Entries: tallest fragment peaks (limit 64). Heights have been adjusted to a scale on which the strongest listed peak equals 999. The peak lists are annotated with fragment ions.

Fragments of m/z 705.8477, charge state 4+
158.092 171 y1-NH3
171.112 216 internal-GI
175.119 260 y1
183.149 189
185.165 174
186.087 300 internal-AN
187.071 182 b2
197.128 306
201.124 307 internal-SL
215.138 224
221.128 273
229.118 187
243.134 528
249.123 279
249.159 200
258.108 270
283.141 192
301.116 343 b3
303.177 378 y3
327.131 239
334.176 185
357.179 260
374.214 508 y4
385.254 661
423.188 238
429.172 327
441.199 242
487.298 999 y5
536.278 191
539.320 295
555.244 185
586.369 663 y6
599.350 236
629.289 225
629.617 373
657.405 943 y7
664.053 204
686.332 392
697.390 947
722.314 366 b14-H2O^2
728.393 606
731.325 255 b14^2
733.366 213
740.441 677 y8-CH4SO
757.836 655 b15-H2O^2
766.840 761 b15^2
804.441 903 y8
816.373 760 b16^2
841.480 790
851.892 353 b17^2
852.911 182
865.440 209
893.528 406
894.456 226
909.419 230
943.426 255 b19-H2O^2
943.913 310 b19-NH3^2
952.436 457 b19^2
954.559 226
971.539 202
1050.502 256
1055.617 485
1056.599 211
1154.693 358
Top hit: DANVGIHAHNDSETAVANSLM[Oxidation]AVLAGAR
Estimated confidence: almost certain, 99%
PTMs: oxidation on M21
Chemical formula: C116H190N38O42S
Precursor mass error: -0.1 ppm
Measured neutral mass: 2819.362 Da

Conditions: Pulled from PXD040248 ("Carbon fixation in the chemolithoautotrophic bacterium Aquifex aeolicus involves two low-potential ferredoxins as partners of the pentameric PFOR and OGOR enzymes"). Source species: Aquifex aeolicus. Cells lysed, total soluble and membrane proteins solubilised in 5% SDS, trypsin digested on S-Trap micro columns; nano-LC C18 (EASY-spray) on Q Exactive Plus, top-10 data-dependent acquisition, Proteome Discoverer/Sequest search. Experimental condition: strain: VF5; material: cells; medium: SME mineral medium with thiosulfate under H2/CO2; time: late exponential phase; extract: total protein extract (5% SDS), S-Trap digestion. Enzymatic digestion was performed using trypsin. Fragmented using HCD.